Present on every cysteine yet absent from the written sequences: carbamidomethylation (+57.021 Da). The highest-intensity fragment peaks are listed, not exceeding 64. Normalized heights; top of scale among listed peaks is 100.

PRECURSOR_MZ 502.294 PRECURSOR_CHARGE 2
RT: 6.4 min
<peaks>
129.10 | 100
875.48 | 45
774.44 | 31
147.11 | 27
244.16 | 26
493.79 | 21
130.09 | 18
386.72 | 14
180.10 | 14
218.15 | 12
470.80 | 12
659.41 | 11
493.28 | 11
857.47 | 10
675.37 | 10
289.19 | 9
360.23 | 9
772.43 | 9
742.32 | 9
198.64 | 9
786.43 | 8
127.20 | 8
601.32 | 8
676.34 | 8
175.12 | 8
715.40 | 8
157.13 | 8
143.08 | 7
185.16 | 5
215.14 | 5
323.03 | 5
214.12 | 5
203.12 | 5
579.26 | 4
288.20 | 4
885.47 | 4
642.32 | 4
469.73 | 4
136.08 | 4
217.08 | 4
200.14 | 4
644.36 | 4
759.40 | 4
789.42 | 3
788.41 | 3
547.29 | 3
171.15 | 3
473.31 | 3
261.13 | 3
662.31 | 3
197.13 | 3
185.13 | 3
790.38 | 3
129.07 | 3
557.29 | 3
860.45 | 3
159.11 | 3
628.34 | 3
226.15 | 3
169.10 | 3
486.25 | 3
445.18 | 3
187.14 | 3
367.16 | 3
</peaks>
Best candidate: KTDSVLAAAK (0.99)
Chemical formula: C43H78N12O15 | Calculated monoisotopic mass: 1002.5710 Da | Explained intensity: 56% | Bond coverage: 8 of 9 | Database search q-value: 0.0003 | Order not shown by the fragments: S4-V5
Annotation: 129.10 is y1-H2O+ | 130.09 is y1-NH3+ | 147.11 is y1+ | 200.14 is y2-H2O+ | 214.12 is int. AAA | 218.15 is y2+ | 289.19 is y3+ | 360.23 is y4+ | 473.31 is y5+ | 493.28 is precursor-H2O++ | 493.79 is precursor-NH3++ | 644.36 is b6+ | 659.41 is y7+ | 715.40 is b7+ | 774.44 is y8+ | 786.43 is b8+ | 857.47 is b9+ | 875.48 is y9+

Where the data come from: Digested with trypsin. Fragmented using HCD.